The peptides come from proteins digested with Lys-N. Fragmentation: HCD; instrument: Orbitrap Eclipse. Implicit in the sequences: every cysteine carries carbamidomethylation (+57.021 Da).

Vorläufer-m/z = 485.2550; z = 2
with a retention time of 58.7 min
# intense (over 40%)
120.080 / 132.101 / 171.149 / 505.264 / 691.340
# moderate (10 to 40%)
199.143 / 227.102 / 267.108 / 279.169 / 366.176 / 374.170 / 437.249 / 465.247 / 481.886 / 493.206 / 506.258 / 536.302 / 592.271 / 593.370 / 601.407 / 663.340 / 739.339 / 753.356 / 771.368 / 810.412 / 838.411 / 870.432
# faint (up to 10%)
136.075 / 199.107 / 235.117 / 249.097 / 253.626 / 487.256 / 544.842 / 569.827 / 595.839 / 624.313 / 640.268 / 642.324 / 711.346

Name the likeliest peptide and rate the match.
VVEHPEFL [99%]

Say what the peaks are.
120.08: F immonium; 132.10: y(1); 171.15: a(2); 199.11: int. PE-CO; 199.14: b(2); 227.10: int. PE; 235.12: int. HP; 249.10: int. EH-H2O; 267.11: int. EH; 279.17: y(2); 366.18: int. VEH; 374.17: int. PEF; 437.25: a(4); 465.25: b(4); 487.26: y(4)-H2O; 493.21: int. EHPE; 505.26: y(4); 624.31: y(5)-H2O; 642.32: y(5); 663.34: a(6); 691.34: b(6); 753.36: y(6)-H2O; 771.37: y(6); 810.41: a(7); 838.41: b(7); 870.43: y(7)

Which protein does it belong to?
Gelsolin (GSN, P06396), residues 53 to 60 (other genes whose proteins hold it: 1).

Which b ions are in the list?
b2, b4, b6 and b7.